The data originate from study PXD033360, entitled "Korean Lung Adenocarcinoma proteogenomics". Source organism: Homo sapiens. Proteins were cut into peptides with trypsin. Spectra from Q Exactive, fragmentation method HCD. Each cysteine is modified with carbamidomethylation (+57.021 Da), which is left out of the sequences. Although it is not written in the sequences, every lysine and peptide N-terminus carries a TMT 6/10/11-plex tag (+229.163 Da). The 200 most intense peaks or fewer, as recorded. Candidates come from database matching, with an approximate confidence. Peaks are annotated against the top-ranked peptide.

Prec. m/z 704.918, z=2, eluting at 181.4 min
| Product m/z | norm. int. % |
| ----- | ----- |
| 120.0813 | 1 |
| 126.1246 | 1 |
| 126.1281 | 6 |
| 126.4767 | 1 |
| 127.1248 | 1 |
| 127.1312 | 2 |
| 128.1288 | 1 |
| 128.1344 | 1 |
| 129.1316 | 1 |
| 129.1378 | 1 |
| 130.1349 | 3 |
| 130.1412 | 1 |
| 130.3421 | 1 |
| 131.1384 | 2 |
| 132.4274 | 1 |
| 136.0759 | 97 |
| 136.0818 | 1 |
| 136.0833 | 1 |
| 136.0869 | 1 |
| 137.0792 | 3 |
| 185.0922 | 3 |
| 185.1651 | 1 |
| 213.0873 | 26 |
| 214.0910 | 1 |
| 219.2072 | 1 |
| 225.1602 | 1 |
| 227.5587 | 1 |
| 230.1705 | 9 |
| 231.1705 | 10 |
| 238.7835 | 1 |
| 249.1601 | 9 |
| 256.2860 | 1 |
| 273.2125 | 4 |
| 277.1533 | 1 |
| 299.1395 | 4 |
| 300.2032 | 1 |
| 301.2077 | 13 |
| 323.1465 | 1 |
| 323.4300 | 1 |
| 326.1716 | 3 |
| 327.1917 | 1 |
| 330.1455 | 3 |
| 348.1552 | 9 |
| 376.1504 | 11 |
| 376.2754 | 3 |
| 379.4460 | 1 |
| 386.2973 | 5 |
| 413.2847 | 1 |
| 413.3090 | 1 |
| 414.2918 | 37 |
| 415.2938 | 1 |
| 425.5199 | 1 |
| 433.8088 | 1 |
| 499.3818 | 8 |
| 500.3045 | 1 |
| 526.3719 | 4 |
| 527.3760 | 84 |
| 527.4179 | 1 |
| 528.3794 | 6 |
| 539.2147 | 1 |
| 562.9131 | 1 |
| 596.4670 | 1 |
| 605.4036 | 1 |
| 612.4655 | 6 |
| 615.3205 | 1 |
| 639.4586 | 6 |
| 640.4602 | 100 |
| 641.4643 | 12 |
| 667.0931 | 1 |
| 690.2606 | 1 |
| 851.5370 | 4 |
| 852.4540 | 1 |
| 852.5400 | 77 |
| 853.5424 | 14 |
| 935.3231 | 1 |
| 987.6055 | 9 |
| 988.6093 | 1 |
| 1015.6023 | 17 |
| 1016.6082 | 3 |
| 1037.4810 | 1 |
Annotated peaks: {"126.1246": "reporter ion", "126.1281": "reporter ion", "127.1248": "reporter ion", "127.1312": "reporter ion", "128.1288": "reporter ion", "128.1344": "reporter ion", "129.1316": "reporter ion", "129.1378": "reporter ion", "130.1349": "reporter ion", "130.1412": "reporter ion", "131.1384": "reporter ion", "136.0759": "immonium Y", "185.0922": "int. PD-CO", "213.0873": "int. PD", "214.0910": "int. PD 13C", "230.1705": "tag ion", "231.1705": "y2", "249.1601": "int. YL-CO", "273.2125": "a1", "277.1533": "int. YL", "301.2077": "b1", "326.1716": "int. LPD", "376.1504": "int. PDY", "386.2973": "a2", "414.2918": "b2", "415.2938": "b2 13C", "499.3818": "a3", "527.3760": "b3", "528.3794": "b3 13C", "539.2147": "int. PDYY", "612.4655": "a4", "640.4602": "b4", "641.4643": "b4 13C", "852.5400": "b6", "853.5424": "b6 13C", "987.6055": "a7", "988.6093": "a7 13C", "1015.6023": "b7", "1016.6082": "b7 13C"}
Call: ALLLPDYYLV
Estimated probability: 99%
Modifications: only the fixed ones | Chemical formula: C67[13C]4H110N11[15N]O17 | Calculated mass: 1407.8216 Da | Protein's organism: Homo sapiens | Cleavage: one end was not made by the enzyme